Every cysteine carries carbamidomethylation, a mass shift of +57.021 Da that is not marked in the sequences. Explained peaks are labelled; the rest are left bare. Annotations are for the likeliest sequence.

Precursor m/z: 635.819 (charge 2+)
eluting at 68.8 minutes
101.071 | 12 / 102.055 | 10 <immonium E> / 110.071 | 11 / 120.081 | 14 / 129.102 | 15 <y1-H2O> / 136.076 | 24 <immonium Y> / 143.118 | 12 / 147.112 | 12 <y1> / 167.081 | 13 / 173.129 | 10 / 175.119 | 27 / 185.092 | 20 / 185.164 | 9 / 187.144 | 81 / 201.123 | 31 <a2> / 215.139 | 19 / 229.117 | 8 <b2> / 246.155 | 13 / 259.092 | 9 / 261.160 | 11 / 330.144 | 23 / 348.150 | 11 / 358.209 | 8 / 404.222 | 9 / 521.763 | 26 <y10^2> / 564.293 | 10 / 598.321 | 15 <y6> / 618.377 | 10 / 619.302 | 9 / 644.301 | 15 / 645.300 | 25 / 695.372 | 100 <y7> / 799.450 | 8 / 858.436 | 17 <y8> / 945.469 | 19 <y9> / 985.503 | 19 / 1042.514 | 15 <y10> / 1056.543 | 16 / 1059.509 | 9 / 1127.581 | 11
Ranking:
- DLPSYPPPEGAK 99%
Calculated monoisotopic mass: 1269.6241 Da
Matched intensity: 40%
Cleavages seen: 6 of 11
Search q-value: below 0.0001
Stretches of unproven order: D1-L2, P7-A11

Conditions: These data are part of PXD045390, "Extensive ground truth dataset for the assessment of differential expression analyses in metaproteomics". Enzyme: trypsin. Which instrument and fragmentation? Orbitrap Exploris 480 and HCD.